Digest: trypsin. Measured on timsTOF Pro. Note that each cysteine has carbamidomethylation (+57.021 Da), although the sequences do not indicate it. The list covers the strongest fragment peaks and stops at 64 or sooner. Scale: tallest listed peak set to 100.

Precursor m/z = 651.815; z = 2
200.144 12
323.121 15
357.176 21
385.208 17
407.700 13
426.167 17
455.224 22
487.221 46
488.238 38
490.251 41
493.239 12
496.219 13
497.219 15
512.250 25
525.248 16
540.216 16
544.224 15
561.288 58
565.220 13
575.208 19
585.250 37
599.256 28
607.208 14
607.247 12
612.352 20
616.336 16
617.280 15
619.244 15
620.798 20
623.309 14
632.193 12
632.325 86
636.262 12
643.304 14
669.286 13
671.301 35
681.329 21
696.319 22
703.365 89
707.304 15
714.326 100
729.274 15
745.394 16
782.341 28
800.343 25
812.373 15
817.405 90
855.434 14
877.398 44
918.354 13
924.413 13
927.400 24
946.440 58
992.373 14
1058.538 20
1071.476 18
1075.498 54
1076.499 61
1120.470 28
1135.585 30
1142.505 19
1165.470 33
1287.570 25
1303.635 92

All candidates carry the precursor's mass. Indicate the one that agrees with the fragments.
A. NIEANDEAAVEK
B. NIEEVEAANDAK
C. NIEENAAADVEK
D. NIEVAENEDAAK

Best fit: C

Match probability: 99%
Peak labels: y4 at 490.251 | y5 at 561.288 | y6 at 632.325 | y7 at 703.365 | y8 at 817.405 | y9 at 946.440 | y10 at 1075.498 | b3 at 357.176 | b6 at 671.301 | p-NH3++ at 643.304 | y10 iso1 at 1076.499